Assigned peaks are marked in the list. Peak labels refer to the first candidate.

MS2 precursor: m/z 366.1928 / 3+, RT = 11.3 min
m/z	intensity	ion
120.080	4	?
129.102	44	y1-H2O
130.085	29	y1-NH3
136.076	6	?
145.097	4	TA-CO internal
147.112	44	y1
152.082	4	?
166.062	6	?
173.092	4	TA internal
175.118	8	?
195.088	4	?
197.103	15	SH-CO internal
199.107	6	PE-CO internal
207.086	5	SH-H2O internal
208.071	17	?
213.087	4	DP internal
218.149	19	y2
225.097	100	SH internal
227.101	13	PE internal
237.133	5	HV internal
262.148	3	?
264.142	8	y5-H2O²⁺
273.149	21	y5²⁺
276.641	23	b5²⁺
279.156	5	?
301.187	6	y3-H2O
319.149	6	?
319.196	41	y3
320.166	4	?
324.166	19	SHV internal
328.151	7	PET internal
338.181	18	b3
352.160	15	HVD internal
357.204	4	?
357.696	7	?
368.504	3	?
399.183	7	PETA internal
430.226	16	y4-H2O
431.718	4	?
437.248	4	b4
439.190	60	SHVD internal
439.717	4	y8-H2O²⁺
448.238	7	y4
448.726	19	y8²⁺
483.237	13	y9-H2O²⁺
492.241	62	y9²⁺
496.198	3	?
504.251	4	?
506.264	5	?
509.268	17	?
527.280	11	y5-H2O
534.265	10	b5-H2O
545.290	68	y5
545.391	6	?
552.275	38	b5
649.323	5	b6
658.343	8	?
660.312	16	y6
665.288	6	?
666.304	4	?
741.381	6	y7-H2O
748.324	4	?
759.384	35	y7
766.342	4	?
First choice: ISHVDPETAK 99%
Mods: none; Molecular formula: C47H77N13O17; Calculated monoisotopic mass: 1095.5560 Da; Precursor error: +0.5 ppm; Share of listed intensity explained: 85%; Cleavages seen: 9 of 9; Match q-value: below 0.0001; Species: Caenorhabditis elegans; Measured neutral mass: 1095.557 Da; Residues the ladder does not order: none

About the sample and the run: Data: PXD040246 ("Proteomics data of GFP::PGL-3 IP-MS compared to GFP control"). Species sampled: Caenorhabditis elegans. Experimental condition: material: embryos; treatment: heat stress (26 °C); extract: GFP-Trap immunoprecipitation. The proteins underwent trypsin digestion. The instrument was Orbitrap Exploris 480, and the fragmentation method was HCD.